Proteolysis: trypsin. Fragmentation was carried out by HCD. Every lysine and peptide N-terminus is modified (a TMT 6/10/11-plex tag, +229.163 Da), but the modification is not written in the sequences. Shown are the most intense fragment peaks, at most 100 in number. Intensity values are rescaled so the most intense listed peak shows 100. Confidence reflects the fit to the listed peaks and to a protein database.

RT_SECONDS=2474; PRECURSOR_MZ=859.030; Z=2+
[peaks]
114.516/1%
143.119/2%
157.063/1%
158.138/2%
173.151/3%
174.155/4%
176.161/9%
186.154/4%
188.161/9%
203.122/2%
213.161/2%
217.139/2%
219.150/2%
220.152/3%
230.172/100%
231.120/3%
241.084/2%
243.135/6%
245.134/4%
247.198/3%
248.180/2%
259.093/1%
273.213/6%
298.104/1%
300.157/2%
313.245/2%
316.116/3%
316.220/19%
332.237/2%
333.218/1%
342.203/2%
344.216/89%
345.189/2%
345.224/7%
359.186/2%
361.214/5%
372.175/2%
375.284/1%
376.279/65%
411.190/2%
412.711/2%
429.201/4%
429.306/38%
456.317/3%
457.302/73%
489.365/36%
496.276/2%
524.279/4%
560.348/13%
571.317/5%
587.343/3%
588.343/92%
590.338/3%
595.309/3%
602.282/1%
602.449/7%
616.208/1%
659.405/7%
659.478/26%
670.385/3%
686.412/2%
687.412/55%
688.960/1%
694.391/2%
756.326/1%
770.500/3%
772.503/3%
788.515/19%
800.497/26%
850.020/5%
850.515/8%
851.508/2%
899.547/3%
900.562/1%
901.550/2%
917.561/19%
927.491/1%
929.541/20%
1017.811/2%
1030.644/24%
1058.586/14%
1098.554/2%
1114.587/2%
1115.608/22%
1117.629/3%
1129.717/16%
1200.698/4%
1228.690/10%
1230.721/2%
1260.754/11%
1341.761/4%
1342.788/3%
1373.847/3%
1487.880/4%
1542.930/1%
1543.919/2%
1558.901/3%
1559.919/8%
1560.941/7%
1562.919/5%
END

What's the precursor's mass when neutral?
Neutral mass = 2 × (m/z − 1.00728) = 1716.045 Da.

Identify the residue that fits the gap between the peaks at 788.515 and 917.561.
Gap of 129.046 observed, consistent with residue mass 129.043 for glutamate (E).

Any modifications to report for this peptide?
No reportable modification.

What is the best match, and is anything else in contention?
NLMVLEEGIIK (very strong)

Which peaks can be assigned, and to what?
376.28 = y1, 489.37 = y2, 602.45 = y3, 659.48 = y4, 788.52 = y5, 917.56 = y6, 1030.64 = y7, 1129.72 = y8, 1260.75 = y9, 1373.85 = y10, 344.22 = b1, 457.30 = b2, 588.34 = b3, 687.41 = b4, 800.50 = b5, 929.54 = b6, 1058.59 = b7, 1115.61 = b8, 1228.69 = b9, 770.50 = y5-H2O, 899.55 = y6-H2O, 571.32 = b3-NH3, 670.39 = b4-NH3, 316.22 = a1, 429.31 = a2, 560.35 = a3, 772.50 = a5, 901.55 = a6, 1200.70 = a9, 850.02 = prec-H2O^2+, 850.52 = prec-NH3^2+, 203.12 = int(MV-CO), 213.16 = int(VL), 217.14 = int(LM-CO), 231.12 = int(MV), 241.08 = int(EE-H2O), 243.14 = int(LE), 245.13 = int(LM), 259.09 = int(EE), 298.10 = int(EEG-H2O), 300.16 = int(EGI), 316.12 = int(EEG), 342.20 = int(VLE), 429.20 = int(LEEG), 230.17 = tag ion

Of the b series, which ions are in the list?
b1, b2, b3, b4, b5, b6, b7, b8 and b9.

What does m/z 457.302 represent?
At m/z 457.302 the ion is b2, which denotes the first 2 residues (NL), charge 1+.

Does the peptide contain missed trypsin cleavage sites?
None.

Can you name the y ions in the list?
y1, y2, y3, y4, y5, y6, y7, y8, y9 and y10.